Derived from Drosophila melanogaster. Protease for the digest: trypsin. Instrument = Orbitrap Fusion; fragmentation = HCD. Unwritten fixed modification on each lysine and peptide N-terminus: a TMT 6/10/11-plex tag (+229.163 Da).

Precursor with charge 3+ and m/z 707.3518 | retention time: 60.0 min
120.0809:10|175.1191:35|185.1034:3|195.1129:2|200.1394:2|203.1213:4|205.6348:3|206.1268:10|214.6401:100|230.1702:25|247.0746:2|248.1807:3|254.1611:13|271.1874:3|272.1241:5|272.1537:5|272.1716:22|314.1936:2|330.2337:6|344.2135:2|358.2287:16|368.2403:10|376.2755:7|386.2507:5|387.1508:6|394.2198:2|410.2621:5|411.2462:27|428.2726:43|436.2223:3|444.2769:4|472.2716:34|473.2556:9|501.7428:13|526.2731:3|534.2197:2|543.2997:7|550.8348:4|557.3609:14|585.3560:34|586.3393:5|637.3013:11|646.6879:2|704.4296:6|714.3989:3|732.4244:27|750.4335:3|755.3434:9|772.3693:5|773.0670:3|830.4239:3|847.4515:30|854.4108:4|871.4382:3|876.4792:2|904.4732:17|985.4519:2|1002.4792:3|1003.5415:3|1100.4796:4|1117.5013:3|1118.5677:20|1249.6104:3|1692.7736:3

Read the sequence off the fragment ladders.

The 3+ precursor ion, m/z 707.3518, has neutral mass 2119.034 Da.

In the y series, reading runs from the C-terminus and begins at water plus a proton (19.018):
y1 175.1191: +156.1013 = R
y3 428.2726: +253.1535 = maybe P + R; order not shown
y4 543.2997: +115.0271 = D
y6 772.3693: +229.0696 = maybe D + N; order not shown
y7 871.4382: +99.0689 = V
y8 1002.4792: +131.0410 = M
y9 1117.5013: +115.0221 = D
The gap from the last y ion to the whole peptide (MH+) is 1002.54, which corresponds to an unassigned stretch

b series, read from the N-terminus, beginning at a proton (1.007):
b1 358.2287: +357.2214 = Q with the terminal +229.16
b2 472.2716: +114.0429 = N
b3 585.3560: +113.0844 = L/I
b4 732.4244: +147.0684 = F
b5 847.4515: +115.0271 = D
b6 904.4732: +57.0217 = G
b7 1003.5415: +99.0683 = V
b8 1118.5677: +115.0262 = D
b9 1249.6104: +131.0427 = M
b 1692.7736: +443.1632 = an unassigned stretch
(MH+ - H2O) less the final b ion: 409.26 = an unassigned stretch

Together the steps give QNLFDGVDMV[gap 229.0696]D[gap 253.1535]R, with each open stretch written as its mass. Leu and Ile weigh the same, so both are written L.

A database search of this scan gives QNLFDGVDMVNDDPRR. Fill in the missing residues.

- ND: calculated 229.070, observed 229.0696
- PR: calculated 253.154, observed 253.1535
The whole peptide comes to 2119.032 Da, against 2119.034 measured.

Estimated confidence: high, 99%
Peak identities:
| m/z | ion |
|---|---|
| 175.1191 | y1 |
| 428.2726 | y3 |
| 214.6401 | y3^2 |
| 543.2997 | y4 |
| 272.1537 | y4^2 |
| 772.3693 | y6 |
| 871.4382 | y7 |
| 436.2223 | y7^2 |
| 1002.4792 | y8 |
| 501.7428 | y8^2 |
| 1117.5013 | y9 |
| 637.3013 | y11^2 |
| 358.2287 | b1 |
| 472.2716 | b2 |
| 585.3560 | b3 |
| 732.4244 | b4 |
| 847.4515 | b5 |
| 904.4732 | b6 |
| 1003.5415 | b7 |
| 1118.5677 | b8 |
| 1249.6104 | b9 |
| 1692.7736 | b13 |
| 314.1936 | y2-NH3 |
| 410.2621 | y3-H2O |
| 411.2462 | y3-NH3 |
| 206.1268 | y3-NH3^2 |
| 526.2731 | y4-NH3 |
| 755.3434 | y6-NH3 |
| 854.4108 | y7-NH3 |
| 985.4519 | y8-NH3 |
| 1100.4796 | y9-NH3 |
| 830.4239 | b5-NH3 |
| 330.2337 | a1 |
| 444.2769 | a2 |
| 557.3609 | a3 |
| 704.4296 | a4 |
| 876.4792 | a6 |
| 247.0746 | int. DM |
| 254.1611 | int. PR |
| 272.1241 | int. DGV |
| 387.1508 | int. DGVD |
| 120.0809 | immonium F |
| 230.1702 | cleaved tag |